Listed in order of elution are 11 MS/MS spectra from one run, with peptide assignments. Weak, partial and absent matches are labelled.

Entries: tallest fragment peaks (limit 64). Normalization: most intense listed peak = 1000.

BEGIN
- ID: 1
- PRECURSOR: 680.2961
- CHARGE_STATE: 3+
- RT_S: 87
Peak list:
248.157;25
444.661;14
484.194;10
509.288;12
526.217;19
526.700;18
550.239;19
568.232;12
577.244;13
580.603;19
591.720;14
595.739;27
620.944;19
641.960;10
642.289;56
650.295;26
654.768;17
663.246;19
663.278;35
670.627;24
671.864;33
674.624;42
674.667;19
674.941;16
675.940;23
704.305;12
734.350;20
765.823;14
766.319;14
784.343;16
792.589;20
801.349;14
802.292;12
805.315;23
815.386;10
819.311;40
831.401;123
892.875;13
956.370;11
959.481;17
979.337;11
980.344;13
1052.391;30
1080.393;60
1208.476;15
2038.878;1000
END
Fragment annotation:
248.157: y2+
595.739: b10-H2O++
674.624: p-NH3+++
734.350: y6+
765.823: b13++
766.319: b13++ 13C
802.292: b7-NH3+
819.311: b7+
831.401: y7+
959.481: y8+
979.337: b8+
980.344: b8+ 13C
1052.391: a9+
1080.393: b9+
1208.476: b10+
2038.878: p+
Interpretation: DRSDEESC[Carbamidomethyl]TKPPQC[Carbamidomethyl]TTK [very likely]

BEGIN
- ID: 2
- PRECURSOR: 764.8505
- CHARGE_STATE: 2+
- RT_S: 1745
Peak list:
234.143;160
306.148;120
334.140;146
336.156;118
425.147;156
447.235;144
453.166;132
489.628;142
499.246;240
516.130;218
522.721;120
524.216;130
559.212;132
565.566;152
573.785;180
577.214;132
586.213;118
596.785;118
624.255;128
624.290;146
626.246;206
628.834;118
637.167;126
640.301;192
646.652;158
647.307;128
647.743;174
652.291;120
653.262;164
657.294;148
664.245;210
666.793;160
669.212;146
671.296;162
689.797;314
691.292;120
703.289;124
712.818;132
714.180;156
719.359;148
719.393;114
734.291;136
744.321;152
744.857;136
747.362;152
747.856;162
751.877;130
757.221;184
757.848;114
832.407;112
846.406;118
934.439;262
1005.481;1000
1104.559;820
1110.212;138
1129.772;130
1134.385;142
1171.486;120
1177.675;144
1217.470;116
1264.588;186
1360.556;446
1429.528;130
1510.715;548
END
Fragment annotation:
425.147: b3+
524.216: b4+
624.290: y12-NH3++
719.359: y7+
934.439: y9+
1005.481: y10+
1104.559: y11+
1264.588: y12+
Interpretation: YTC[Carbamidomethyl]VATNEAGDSLK [very likely]

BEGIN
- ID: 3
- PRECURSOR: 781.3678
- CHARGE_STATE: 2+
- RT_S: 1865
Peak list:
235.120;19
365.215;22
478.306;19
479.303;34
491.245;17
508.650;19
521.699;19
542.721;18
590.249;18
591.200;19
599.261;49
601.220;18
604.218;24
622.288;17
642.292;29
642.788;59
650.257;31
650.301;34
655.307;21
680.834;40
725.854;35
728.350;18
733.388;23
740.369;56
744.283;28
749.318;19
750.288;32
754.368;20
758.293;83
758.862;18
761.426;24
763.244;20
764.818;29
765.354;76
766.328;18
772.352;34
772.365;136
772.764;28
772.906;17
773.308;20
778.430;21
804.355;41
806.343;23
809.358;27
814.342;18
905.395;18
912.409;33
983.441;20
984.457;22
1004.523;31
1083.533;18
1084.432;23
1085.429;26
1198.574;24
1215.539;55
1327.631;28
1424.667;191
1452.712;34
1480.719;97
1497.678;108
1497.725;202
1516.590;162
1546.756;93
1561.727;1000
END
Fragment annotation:
235.120: b2+
365.215: y3+
478.306: y4+
542.721: b10++
590.249: b11-H2O++
599.261: b11++
655.307: y12-H2O++
733.388: y7-CH4SO+
740.369: y6+
765.354: b7+
772.365: p-H2O++
804.355: b8-H2O+
1084.432: b10+
1085.429: b10+ 13C
1198.574: y11+
1327.631: y12+
1424.667: y13+
1561.727: p+
Interpretation: HPESNTVGM[Oxidation]DIFAK [near certain]

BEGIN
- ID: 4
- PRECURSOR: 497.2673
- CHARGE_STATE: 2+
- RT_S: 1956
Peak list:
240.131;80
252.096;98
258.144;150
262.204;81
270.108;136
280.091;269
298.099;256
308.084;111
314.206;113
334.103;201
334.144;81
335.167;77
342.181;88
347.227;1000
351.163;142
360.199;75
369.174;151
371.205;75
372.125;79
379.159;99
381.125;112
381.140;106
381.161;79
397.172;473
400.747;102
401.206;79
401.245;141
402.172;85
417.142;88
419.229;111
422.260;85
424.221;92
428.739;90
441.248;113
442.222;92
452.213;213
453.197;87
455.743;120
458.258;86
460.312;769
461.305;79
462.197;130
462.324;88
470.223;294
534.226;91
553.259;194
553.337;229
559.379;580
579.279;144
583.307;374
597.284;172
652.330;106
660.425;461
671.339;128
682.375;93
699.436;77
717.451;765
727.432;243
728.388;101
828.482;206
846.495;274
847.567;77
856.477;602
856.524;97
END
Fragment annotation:
258.144: GTV internal
270.108: b3-CH4SO+
314.206: TVL internal
334.103: b3+
347.227: y3+
417.142: b4-H2O+
460.312: y4+
470.223: b5-CH4SO+
534.226: b5+
559.379: y5+
583.307: b6-CH4SO+
660.425: y6+
699.436: y7-H2O+
717.451: y7+
828.482: y8-H2O+
846.495: y8+
Interpretation: M[Oxidation]EGTVLSLK [near certain]

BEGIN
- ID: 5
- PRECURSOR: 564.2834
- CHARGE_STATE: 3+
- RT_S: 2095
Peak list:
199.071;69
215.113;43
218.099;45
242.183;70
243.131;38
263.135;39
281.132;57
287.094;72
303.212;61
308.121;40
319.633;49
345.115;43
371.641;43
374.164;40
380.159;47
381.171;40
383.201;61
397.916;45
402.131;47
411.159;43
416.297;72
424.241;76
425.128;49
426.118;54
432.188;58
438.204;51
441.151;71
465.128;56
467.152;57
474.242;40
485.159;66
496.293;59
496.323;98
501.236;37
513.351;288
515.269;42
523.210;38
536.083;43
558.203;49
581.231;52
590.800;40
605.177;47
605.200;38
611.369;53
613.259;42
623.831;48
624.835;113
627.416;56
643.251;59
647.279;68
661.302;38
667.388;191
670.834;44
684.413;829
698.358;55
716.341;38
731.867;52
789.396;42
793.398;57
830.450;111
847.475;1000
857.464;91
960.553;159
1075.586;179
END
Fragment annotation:
303.212: y2+
416.297: y3+
424.241: y7++
432.188: YGNP internal
496.323: y4-NH3+
513.351: y4+
623.831: y11++
667.388: y6-NH3+
684.413: y6+
731.867: y13++
830.450: y7-NH3+
847.475: y7+
960.553: y8+
1075.586: y9+
Interpretation: EVDTGNDIYGNPIKR [near certain]
Protein: Metalloproteinase inhibitor 2 (GSONMT00070127001, A0A060WA03)

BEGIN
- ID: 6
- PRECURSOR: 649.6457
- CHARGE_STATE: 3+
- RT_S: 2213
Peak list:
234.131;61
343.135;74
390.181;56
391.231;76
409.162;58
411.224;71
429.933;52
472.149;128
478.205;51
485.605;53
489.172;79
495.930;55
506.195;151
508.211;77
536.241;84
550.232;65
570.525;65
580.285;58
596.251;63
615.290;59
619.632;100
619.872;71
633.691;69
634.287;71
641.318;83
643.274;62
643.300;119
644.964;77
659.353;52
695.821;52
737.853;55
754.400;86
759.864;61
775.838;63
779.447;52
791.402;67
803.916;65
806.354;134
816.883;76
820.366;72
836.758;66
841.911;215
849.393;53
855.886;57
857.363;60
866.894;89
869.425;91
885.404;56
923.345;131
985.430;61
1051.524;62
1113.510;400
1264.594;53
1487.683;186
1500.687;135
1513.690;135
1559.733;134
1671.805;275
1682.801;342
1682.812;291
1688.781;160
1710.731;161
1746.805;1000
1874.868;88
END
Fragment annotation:
343.135: GGNN internal
411.224: y3+
641.318: y5+
695.821: b13-NH3++
754.400: y6+
759.864: y12++
816.883: y13++
869.425: y7+
1113.510: y9+
1682.801: y15-CH4SO+
1746.805: y15+
Interpretation: SIGGNNYKPM[Oxidation]DITETYK [near certain]
Protein: Coagulation factor XIII A chain (LOC106578630, A0A1S3NCB4)

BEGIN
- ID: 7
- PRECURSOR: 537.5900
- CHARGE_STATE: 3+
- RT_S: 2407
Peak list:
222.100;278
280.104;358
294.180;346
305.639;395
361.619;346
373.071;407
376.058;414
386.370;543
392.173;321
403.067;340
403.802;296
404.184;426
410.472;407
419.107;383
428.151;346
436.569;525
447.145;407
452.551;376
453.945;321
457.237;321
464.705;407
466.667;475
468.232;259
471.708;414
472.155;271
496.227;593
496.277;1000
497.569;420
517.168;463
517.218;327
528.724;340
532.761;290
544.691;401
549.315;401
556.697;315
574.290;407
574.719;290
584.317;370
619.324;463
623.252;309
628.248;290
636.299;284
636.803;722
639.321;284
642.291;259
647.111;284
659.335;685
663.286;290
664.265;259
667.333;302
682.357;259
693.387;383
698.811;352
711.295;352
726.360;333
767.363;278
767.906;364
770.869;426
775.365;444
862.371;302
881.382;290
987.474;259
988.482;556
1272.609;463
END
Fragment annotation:
496.277: y4+
636.299: y10++
659.335: y5+
987.474: y8+
Interpretation: AGPNFHNVDYSYVK [very likely]

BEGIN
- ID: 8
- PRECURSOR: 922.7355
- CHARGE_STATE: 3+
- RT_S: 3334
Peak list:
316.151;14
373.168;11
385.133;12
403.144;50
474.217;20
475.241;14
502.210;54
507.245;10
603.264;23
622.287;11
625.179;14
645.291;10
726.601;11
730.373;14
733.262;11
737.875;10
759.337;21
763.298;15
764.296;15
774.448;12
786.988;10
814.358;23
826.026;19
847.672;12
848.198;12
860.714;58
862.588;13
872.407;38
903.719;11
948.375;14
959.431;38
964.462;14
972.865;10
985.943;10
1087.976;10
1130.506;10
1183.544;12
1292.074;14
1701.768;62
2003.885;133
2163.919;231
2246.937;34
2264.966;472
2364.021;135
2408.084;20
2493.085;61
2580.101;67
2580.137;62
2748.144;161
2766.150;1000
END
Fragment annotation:
316.151: SEV internal
385.133: b4-H2O+
403.144: b4+
474.217: a5+
502.210: b5+
603.264: b6+
622.287: y10++
763.298: b7+
814.358: y13-NH3++
872.407: y7+
903.719: y23+++
1701.768: y14+
2003.885: y17+
2163.919: y18+
2246.937: b20-H2O+
2264.966: b20+
2364.021: y20+
2493.085: y21+
2580.101: y22+
Interpretation: GESEVTC[Carbamidomethyl]STNGQWSHSFPIC[Carbamidomethyl]EEPK [very likely]
Protein: Complement factor H (cfhl5, A0ABM3CBB4)

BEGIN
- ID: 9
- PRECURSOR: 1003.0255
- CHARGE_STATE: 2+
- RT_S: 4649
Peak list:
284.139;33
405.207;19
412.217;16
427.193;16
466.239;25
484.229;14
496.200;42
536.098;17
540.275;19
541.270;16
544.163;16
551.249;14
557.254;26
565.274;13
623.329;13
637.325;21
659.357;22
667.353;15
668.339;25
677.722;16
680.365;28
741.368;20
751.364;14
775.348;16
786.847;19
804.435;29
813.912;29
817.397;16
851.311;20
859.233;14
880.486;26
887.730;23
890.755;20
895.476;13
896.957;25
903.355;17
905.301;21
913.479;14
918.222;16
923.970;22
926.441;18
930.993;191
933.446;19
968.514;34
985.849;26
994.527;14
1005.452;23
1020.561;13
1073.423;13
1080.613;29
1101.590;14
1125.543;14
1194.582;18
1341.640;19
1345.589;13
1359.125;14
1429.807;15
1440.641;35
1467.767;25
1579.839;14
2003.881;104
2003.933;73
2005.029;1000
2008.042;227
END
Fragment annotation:
427.193: b5+
466.239: y4+
540.275: b6+
668.339: b7+
680.365: y6+
880.486: y8+
930.993: y17++
1125.543: b11+
1194.582: b12-H2O+
2005.029: p+
Interpretation: GSPGQIQQELSSITLAGYR [very likely]

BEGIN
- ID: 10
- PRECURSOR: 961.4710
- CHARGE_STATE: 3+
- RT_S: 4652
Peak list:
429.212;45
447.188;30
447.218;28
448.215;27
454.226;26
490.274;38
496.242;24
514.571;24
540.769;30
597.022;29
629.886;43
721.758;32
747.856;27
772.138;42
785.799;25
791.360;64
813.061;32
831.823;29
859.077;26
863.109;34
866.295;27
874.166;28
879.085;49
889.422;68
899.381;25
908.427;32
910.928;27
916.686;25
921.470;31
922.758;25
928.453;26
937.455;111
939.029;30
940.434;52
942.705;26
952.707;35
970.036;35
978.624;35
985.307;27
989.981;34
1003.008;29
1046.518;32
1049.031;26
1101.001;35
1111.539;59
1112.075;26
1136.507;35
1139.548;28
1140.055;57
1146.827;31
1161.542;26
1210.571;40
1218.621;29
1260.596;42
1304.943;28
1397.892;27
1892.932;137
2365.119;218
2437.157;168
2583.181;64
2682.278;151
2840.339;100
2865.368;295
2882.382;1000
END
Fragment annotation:
429.212: b4-H2O+
791.360: b8+
889.422: y16-NH3++
937.455: y17-H2O++
1003.008: y18++
1046.518: y19++
1139.548: y21++
1140.055: y21++ 13C
2365.119: y22+
2583.181: y24+
2682.278: y25+
2882.382: p+
Interpretation: VTVM[Oxidation]ASGESLPIIMDTVDSSTGHYTVR [toss-up]

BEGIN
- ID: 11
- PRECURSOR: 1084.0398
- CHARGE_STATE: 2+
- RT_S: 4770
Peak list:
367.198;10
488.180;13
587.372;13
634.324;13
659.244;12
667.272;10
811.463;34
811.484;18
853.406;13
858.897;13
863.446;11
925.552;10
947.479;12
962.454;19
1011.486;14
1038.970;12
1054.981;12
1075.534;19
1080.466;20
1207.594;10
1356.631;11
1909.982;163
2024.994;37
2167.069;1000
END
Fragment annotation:
587.372: y5+
811.463: y7+
863.446: y14++
1075.534: p-NH3++
1080.466: b10+
1356.631: b12+
1909.982: y16+
2024.994: y17+
2167.069: p+
Interpretation: AADPSC[Carbamidomethyl]LTYTYLSHIDIVK [very likely]
Protein: ferroxidase (f5, A0A1S3NXF1)

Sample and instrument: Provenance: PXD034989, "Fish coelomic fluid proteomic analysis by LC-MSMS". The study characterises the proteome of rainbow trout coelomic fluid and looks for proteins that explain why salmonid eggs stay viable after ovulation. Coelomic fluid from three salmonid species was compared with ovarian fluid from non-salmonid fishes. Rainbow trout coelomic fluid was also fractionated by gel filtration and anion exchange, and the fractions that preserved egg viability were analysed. Digestion protease: trypsin. The data come from timsTOF Pro.